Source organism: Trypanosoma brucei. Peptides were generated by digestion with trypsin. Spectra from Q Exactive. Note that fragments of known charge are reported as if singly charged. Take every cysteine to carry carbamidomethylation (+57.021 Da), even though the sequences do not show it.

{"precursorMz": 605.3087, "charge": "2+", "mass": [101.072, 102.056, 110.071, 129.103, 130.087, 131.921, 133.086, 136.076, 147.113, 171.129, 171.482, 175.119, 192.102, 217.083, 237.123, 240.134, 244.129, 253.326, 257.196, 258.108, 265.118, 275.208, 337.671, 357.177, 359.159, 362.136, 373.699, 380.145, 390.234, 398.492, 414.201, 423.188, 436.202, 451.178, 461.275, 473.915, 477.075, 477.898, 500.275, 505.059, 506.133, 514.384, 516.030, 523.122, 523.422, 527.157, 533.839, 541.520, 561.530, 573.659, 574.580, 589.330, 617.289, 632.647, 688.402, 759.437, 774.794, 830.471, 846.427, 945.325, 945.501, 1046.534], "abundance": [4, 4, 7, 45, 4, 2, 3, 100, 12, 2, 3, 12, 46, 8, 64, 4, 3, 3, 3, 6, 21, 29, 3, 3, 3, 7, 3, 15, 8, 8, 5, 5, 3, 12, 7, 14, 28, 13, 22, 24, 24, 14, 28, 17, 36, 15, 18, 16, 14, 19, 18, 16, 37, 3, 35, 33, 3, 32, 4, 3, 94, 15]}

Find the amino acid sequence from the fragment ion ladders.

Neutral precursor mass: 1208.603 Da, from m/z 605.3087 at charge 2+.

y ladder from the C-terminus, baseline water + proton = 19.018:
y1 147.113: +128.095 = K
y2 275.208: +128.095 = K
y3 390.234: +115.026 = D
y4 461.275: +71.041 = A
y5 589.330: +128.055 = Q
y6 688.402: +99.072 = V
y7 759.437: +71.035 = A
y8 830.471: +71.034 = A
y9 945.501: +115.030 = D
y10 1046.534: +101.033 = T
Between the last y ion and the whole peptide (MH+): 163.08 = Y

Beginning at a proton (1.007), read the b ions from the N-terminus:
b2 265.118: +264.111 = a gap that may be T + Y (this step gives no order)
b3 380.145: +115.027 = D
b4 451.178: +71.033 = A

YTDAAVQADKK, calculated mass 1208.604 Da, is the peptide that was matched.

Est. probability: 99%
Labelled peaks: 101.07 -> imm Q | 129.10 -> y1-H2O+ | 130.09 -> y1-NH3+ | 136.08 -> imm Y | 147.11 -> y1+ | 217.08 -> TD internal | 237.12 -> a2+ | 244.13 -> DK internal | 257.20 -> y2-H2O+ | 258.11 -> DAA internal | 265.12 -> b2+ | 275.21 -> y2+ | 357.18 -> DAAV internal | 359.16 -> TDAA internal | 362.14 -> b3-H2O+ | 380.15 -> b3+ | 390.23 -> y3+ | 414.20 -> VQAD internal | 423.19 -> a4+ | 451.18 -> b4+ | 461.28 -> y4+ | 589.33 -> y5+ | 688.40 -> y6+ | 759.44 -> y7+ | 830.47 -> y8+ | 945.50 -> y9+ | 1046.53 -> y10+